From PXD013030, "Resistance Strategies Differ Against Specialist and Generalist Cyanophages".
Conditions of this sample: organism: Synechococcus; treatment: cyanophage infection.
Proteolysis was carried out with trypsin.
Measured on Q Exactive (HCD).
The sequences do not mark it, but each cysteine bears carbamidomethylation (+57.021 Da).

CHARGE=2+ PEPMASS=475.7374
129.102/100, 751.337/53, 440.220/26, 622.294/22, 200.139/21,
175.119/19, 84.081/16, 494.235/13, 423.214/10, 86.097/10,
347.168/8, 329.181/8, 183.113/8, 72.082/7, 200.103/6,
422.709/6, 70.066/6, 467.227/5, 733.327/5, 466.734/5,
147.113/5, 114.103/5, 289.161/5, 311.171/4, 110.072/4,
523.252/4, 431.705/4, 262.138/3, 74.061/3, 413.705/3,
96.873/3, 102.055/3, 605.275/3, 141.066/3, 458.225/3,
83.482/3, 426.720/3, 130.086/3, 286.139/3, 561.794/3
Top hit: AKEQFGDR (0.99)
Modifications: none | Molecular formula: C40H63N13O14 | Mass error: -1.6 ppm | Explained intensity: 52% | Cleavages seen: 6 of 7 | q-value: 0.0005 | Measured neutral mass: 949.460 Da | Order taken from the database: G6-D7
Fragment annotation: 84.081 (imm K-NH3), 102.055 (imm E), 175.119 (y1), 183.113 (b2-NH3), 200.139 (b2), 311.171 (b3-H2O), 329.181 (b3), 347.168 (y3), 431.705 (y7-NH3^2), 440.220 (y7^2), 466.734 (p-H2O^2), 467.227 (p-NH3^2), 494.235 (y4), 622.294 (y5), 733.327 (y6-H2O), 751.337 (y6)